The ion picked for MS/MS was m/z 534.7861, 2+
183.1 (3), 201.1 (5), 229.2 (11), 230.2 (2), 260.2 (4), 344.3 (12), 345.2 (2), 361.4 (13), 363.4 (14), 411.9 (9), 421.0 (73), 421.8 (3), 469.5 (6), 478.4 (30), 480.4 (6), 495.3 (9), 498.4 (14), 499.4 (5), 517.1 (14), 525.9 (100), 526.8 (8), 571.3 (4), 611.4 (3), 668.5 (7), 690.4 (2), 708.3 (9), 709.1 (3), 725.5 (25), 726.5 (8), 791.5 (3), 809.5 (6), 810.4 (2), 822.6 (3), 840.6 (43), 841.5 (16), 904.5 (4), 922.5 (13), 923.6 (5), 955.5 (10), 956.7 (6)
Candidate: LDDGGLHTLK
Conf.: near certain, 99%
Molecular formula: C46H77N13O16; Intensity explained: 91%; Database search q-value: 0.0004; Source protein: AprB (aprB, A8JZM2); Location: 123-132; Precursor neutral mass: 1067.558 Da; Order not fixed by the main ion series: none
Fragment assignments: 201.1 a2, 229.2 b2, 260.2 y2, 344.3 b3, 361.4 y3, 363.4 y7²⁺, 411.9 y8-H2O²⁺, 421.0 y8²⁺, 478.4 y9²⁺, 480.4 y4-H2O, 498.4 y4, 499.4 y4 iso1, 525.9 parent-H2O²⁺, 571.3 b6, 611.4 y5, 668.5 y6, 690.4 b7-H2O, 708.3 b7, 709.1 b7 iso1, 725.5 y7, 726.5 y7 iso1, 791.5 b8-H2O, 809.5 b8, 810.4 b8 iso1, 822.6 y8-H2O, 840.6 y8, 841.5 y8 iso1, 904.5 b9-H2O, 922.5 b9, 923.6 b9 iso1, 955.5 y9, 956.7 y9 iso1

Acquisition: The study's record names Bathymodiolus thermophilus and Bathymodiolus azoricus. Experimental condition: material: gill tissue. The digesting enzyme was trypsin. Fragment m/z values are accurate only to about 0.5.